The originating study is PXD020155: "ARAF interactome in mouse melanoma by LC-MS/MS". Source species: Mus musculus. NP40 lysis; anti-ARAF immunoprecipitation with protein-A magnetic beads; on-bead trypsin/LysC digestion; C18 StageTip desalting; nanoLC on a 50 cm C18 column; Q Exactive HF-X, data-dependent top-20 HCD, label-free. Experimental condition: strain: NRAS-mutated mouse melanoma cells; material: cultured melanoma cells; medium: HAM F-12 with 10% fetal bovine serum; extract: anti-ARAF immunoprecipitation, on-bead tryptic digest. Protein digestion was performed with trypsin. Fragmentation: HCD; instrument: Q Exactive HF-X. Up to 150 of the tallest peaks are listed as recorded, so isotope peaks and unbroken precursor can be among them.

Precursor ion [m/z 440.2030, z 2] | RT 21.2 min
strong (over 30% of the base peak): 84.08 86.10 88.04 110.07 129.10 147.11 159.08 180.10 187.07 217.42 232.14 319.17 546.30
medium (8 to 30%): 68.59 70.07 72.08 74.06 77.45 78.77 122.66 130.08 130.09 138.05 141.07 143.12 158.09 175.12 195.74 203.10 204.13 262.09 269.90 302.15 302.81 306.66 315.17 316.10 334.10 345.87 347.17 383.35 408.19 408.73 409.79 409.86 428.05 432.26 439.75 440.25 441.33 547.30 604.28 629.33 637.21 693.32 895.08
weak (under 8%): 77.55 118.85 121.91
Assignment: DAM[Oxidation]NLSGR
Posterior probability: 0.99
PTMs: oxidation on M3; Formula: C33H58N12O14S; Monoisotopic mass: 878.3916 Da; Share of listed intensity explained: 45%; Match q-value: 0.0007; Taxon: Mus musculus; Observed mass: 878.391 Da; Order not fixed by the main ion series: D1-A2
Interpreted peaks: 175.12 -> y1; 232.14 -> y2; 319.17 -> y3; 432.26 -> y4; 546.30 -> y5; 693.32 -> y6; 347.17 -> y6++; 187.07 -> b2; 334.10 -> b3; 158.09 -> y1-NH3; 302.15 -> y3-NH3; 629.33 -> y6-CH4SO; 315.17 -> y6-CH4SO++; 316.10 -> b3-H2O; 88.04 -> a1; 159.08 -> a2; 262.09 -> internal M[Oxidation]N; 86.10 -> Imm-L/I; 547.30 -> y5 13C